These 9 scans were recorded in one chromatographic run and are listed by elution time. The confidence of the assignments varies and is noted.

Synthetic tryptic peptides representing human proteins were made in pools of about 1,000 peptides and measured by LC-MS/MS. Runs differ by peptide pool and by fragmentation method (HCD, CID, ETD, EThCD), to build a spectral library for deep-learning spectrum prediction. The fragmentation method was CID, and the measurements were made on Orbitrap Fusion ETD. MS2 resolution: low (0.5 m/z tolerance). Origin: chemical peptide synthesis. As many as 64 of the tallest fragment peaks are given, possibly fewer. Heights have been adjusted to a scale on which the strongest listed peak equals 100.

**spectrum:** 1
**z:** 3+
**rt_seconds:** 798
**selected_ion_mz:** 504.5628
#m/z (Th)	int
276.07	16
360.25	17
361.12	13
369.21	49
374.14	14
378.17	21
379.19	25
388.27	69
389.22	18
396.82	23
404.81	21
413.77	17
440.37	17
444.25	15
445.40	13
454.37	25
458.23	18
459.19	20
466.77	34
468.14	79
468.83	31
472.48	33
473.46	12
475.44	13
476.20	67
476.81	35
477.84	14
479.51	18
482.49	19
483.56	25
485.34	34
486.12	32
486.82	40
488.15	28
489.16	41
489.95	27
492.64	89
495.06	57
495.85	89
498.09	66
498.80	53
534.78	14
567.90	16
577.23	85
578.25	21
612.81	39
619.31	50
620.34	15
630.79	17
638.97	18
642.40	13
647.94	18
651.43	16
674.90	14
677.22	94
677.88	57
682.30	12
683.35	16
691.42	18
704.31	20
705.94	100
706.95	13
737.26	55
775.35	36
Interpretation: TGERPYAC(+57.02)AQC(+57.02)AK (almost certain, 99%)
Cleavages seen: 10 of 12; Observed mass: 1510.667 Da; Peptide ends: one end was not made by the enzyme; Residues the ladder does not order: P5-Y6, A9-Q10
Assignments: 369.21 is y6²⁺, 378.17 is y3, 388.27 is b7²⁺, 404.81 is y7²⁺, 444.25 is b4, 468.14 is b8²⁺, 488.15 is y4-H2O, 498.80 is precursor-H2O³⁺, 534.78 is y9²⁺, 567.90 is b10²⁺, 577.23 is y5, 578.25 is y5+i, 612.81 is y10²⁺, 647.94 is b11²⁺, 677.22 is y11²⁺, 683.35 is b12²⁺, 704.31 is b6, 705.94 is y12²⁺, 737.26 is y6, 775.35 is b7

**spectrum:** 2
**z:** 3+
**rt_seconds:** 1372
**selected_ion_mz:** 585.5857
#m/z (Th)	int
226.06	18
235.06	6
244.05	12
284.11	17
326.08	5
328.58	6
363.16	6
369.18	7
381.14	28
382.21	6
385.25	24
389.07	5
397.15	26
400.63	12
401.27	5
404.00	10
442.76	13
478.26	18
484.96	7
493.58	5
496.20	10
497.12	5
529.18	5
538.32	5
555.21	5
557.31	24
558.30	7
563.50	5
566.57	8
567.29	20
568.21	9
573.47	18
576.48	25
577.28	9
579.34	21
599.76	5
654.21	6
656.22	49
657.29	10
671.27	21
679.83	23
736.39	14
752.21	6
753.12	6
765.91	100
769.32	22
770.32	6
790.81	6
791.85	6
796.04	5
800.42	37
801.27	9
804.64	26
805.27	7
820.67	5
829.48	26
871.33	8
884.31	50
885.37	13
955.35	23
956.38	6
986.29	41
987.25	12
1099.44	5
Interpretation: PGEIC(+57.02)NEADLC(+57.02)DPHK (almost certain, 99%)
Cleavages seen: 11 of 14; Observed mass: 1753.735 Da; Peptide ends: one end was not made by the enzyme; Residues the ladder does not order: G2-I4, P13-H14
Assignments: 284.11 is y2 or b3, 328.58 is y5²⁺, 363.16 is y3-H2O, 369.18 is a4, 381.14 is y3, 382.21 is y3+i, 385.25 is y6²⁺, 397.15 is b4, 400.63 is b7²⁺, 442.76 is y7²⁺, 478.26 is y8²⁺, 493.58 is b9²⁺, 496.20 is y4, 529.18 is a5, 557.31 is b5, 558.30 is b5+i, 599.76 is y10²⁺, 654.21 is b6-NH3, 656.22 is y5, 657.29 is y5+i, 671.27 is b6, 679.83 is y11²⁺, 736.39 is y12²⁺ or b13²⁺, 752.21 is y6-NH3, 769.32 is y6, 770.32 is y6+i, 800.42 is b7 or y13²⁺, 804.64 is b14²⁺, 829.48 is y14²⁺, 871.33 is b8, 884.31 is y7, 885.37 is y7+i, 955.35 is y8, 956.38 is y8+i, 986.29 is b9, 987.25 is b9+i, 1099.44 is b10

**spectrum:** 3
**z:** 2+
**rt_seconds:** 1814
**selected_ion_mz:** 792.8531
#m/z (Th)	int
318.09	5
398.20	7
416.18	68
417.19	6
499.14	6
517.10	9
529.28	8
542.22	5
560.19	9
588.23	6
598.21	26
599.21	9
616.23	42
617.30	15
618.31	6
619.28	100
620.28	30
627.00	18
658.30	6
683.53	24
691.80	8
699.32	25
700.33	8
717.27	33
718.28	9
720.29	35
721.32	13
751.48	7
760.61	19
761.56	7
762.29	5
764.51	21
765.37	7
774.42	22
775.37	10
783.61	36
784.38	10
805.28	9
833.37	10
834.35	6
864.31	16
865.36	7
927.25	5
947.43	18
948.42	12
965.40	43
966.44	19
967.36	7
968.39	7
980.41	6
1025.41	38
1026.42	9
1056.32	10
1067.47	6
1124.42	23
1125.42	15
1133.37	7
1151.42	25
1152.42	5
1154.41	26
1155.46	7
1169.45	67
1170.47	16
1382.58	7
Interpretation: TTDIEGYM(+15.99)ELPDGK (highly likely, 90%)
Cleavages seen: 9 of 13; Observed mass: 1583.692 Da; Peptide ends: one end was not made by the enzyme; Residues the ladder does not order: P11-K14
Assignments: 318.09 is b3, 398.20 is y4-H2O, 416.18 is y4, 417.19 is y4+i, 529.28 is y5, 542.22 is b5-H2O, 560.19 is b5, 658.30 is y6, 691.80 is y12²⁺, 762.29 is b7-H2O, 783.61 is precursor-H2O²⁺, 805.28 is y7, 927.25 is b8, 968.39 is y8, 1025.41 is y9, 1026.42 is y9+i, 1056.32 is b9, 1151.42 is b10-H2O, 1152.42 is b10-H2O+i, 1154.41 is y10, 1155.46 is y10+i, 1169.45 is b10, 1170.47 is b10+i, 1382.58 is y12

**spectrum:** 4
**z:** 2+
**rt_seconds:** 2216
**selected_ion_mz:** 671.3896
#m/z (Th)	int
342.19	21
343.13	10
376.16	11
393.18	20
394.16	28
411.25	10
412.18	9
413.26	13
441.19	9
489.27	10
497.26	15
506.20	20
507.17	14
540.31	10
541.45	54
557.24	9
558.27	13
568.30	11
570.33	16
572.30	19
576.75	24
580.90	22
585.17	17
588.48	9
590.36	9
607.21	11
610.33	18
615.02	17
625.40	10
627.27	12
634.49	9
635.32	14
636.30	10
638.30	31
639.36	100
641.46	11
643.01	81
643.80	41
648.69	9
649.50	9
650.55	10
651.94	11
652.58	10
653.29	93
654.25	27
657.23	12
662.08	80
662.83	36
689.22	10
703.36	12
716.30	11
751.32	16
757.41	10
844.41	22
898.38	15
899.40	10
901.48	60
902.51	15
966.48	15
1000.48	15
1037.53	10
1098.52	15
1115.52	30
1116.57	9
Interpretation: LLDVGGAQVLATGK (almost certain, 99%)
Cleavages seen: 10 of 13; Observed mass: 1340.765 Da; Peptide ends: one end was not made by the enzyme; Residues the ladder does not order: Q8-V9, T12-K14
Assignments: 342.19 is b3, 376.16 is y4, 394.16 is y8²⁺, 413.26 is a4, 441.19 is b4, 489.27 is y5, 558.27 is y12²⁺, 570.33 is y6-H2O, 615.02 is y13²⁺, 662.08 is precursor-H2O²⁺, 716.30 is y7, 844.41 is y9, 901.48 is y10, 902.51 is y10+i, 966.48 is b10, 1000.48 is y11, 1037.53 is b11, 1098.52 is y12-NH3, 1115.52 is y12, 1116.57 is y12+i

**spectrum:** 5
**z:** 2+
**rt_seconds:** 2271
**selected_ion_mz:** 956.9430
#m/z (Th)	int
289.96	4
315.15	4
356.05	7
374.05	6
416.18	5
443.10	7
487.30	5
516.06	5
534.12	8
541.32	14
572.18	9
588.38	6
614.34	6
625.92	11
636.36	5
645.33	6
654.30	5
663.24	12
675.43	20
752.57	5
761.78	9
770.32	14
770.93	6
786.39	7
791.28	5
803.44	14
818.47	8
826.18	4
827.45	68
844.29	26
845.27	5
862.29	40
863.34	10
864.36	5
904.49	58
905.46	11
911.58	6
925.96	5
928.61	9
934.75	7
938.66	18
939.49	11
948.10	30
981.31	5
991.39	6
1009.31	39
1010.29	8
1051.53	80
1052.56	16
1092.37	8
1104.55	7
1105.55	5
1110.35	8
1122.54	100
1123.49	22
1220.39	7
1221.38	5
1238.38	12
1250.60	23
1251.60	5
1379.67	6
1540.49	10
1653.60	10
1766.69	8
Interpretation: C(+39.99)TEC(+57.02)EKAFTQSTNLIK (about even, 60%); alternatively another sequence or form (about even, 40%)
Observed mass: 1911.871 Da
Assignments: 356.05 is b3-H2O, 374.05 is b3, 487.30 is y4, 516.06 is b4-H2O, 534.12 is b4, 588.38 is y5, 625.92 is y11²⁺, 663.24 is b5 or b11²⁺, 675.43 is y6, 770.32 is y13²⁺, 786.39 is y7-NH3, 791.28 is b6, 803.44 is y7, 818.47 is b14-H2O²⁺, 827.45 is b14²⁺, 844.29 is b7-H2O, 862.29 is b7, 863.34 is b7+i, 904.49 is y8, 905.46 is y8+i, 948.10 is precursor-H2O²⁺, 981.31 is a8, 991.39 is b8-H2O, 1009.31 is b8, 1010.29 is b8+i, 1051.53 is y9, 1052.56 is y9+i, 1092.37 is b9-H2O, 1104.55 is y10-H2O, 1110.35 is b9, 1122.54 is y10, 1123.49 is y10+i, 1220.39 is b10-H2O, 1238.38 is b10, 1250.60 is y11, 1251.60 is y11+i, 1379.67 is y12, 1540.49 is b13, 1653.60 is b14, 1766.69 is b15

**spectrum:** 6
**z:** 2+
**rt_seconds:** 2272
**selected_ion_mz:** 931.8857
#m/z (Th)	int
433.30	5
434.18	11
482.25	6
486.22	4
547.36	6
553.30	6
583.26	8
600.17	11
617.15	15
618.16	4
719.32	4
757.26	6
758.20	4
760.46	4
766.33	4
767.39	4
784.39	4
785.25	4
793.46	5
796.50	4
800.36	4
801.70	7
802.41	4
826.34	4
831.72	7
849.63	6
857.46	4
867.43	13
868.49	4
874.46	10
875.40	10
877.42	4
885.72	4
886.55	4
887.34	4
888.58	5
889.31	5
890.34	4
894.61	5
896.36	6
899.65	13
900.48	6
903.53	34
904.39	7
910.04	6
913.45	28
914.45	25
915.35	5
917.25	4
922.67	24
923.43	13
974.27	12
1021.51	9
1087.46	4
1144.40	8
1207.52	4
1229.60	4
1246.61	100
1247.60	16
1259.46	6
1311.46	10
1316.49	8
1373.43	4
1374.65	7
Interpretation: VTC(+57.02)EGGN(+0.98)GLGC(+57.02)GFAFC(+57.02)R (almost certain, 99%)
Cleavages seen: 10 of 16; Observed mass: 1861.757 Da; Residues the ladder does not order: V1-E4, G12-F13, F15-R17
Assignments: 482.25 is y3, 553.30 is y4, 719.32 is b7, 757.26 is y6, 889.31 is b9, 917.25 is y7, 922.67 is precursor-H2O²⁺, 974.27 is y8, 1087.46 is y9, 1144.40 is y10, 1259.46 is y11, 1316.49 is y12, 1373.43 is y13

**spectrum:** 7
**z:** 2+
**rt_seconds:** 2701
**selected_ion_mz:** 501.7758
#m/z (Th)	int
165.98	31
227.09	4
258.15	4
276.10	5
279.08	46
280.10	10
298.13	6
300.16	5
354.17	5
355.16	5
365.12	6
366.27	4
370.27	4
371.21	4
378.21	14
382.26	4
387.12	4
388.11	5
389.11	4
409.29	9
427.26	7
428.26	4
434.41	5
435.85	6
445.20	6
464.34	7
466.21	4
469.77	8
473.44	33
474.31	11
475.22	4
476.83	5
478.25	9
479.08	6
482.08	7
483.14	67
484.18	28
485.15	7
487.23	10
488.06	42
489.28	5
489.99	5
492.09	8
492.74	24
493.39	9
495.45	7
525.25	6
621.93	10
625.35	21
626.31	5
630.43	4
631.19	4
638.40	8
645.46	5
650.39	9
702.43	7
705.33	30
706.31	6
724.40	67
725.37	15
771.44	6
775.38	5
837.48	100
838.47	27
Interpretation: NLHIFVIM(+15.99) (almost certain, 99%)
Cleavages seen: 6 of 7; Observed mass: 1001.537 Da; Peptide ends: one end was not made by the enzyme; Residues the ladder does not order: N1-L2
Assignments: 165.98 is y1, 279.08 is y2, 365.12 is b3, 378.21 is y3, 478.25 is b4, 492.74 is precursor-H2O²⁺, 525.25 is y4, 625.35 is b5, 626.31 is b5+i, 638.40 is y5, 724.40 is b6, 725.37 is b6+i, 775.38 is y6, 837.48 is b7, 838.47 is b7+i

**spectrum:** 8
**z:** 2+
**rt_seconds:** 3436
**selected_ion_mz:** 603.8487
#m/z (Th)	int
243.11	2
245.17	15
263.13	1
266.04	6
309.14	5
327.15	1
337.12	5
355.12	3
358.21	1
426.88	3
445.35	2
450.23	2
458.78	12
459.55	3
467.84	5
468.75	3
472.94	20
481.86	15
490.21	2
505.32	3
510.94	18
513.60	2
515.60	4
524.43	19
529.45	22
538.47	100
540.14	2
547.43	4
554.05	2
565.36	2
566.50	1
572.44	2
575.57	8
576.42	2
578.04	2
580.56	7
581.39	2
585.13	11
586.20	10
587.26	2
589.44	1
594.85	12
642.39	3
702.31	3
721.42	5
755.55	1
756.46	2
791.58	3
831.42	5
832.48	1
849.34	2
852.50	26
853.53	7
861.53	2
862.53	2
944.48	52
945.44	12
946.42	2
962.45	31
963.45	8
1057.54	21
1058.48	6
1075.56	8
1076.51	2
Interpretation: EGPAPLHFLLL (almost certain, 99%)
Cleavages seen: 7 of 10; Observed mass: 1205.683 Da; Peptide ends: one end was not made by the enzyme; Residues the ladder does not order: E1-G2, P3-A4, P5-L6
Assignments: 245.17 is y2, 266.04 is b3-H2O, 337.12 is b4-H2O, 355.12 is b4, 426.88 is y7²⁺, 472.94 is b9-H2O²⁺, 481.86 is b9²⁺, 505.32 is y4, 510.94 is y9²⁺, 529.45 is b10-H2O²⁺, 538.47 is b10²⁺, 547.43 is b6-H2O, 594.85 is precursor-H2O²⁺, 642.39 is y5, 702.31 is b7, 831.42 is b8-H2O, 832.48 is b8-H2O+i, 849.34 is b8, 852.50 is y7, 853.53 is y7+i, 944.48 is b9-H2O, 945.44 is b9-H2O+i, 962.45 is b9, 963.45 is b9+i, 1057.54 is b10-H2O, 1058.48 is b10-H2O+i, 1075.56 is b10, 1076.51 is b10+i

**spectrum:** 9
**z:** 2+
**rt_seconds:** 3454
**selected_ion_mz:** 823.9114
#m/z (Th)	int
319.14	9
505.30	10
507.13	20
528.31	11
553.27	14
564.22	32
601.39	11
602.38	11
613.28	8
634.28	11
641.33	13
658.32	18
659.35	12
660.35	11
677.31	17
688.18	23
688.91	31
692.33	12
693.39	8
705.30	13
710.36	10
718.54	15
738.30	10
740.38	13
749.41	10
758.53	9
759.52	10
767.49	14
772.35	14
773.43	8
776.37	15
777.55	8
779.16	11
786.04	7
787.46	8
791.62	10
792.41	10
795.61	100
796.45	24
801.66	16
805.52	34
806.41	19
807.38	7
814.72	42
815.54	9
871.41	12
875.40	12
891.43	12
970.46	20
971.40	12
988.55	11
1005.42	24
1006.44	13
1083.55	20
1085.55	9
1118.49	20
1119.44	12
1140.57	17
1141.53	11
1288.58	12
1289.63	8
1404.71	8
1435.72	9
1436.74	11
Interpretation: MDLAEVIVVIGGC(+57.02)DR (highly likely, 90%)
Cleavages seen: 7 of 14; Observed mass: 1645.808 Da; Peptide ends: one end was not made by the enzyme; Residues the ladder does not order: D2-V6, G12-R15
Assignments: 507.13 is y4, 564.22 is y5, 641.33 is b6-H2O, 677.31 is y6, 758.53 is y14²⁺, 772.35 is b7, 773.43 is b7+i, 776.37 is y7, 777.55 is y7+i, 814.72 is precursor-H2O²⁺, 871.41 is b8, 875.40 is y8, 970.46 is b9, 971.40 is b9+i, 988.55 is y9, 1083.55 is b10, 1140.57 is b11, 1141.53 is b11+i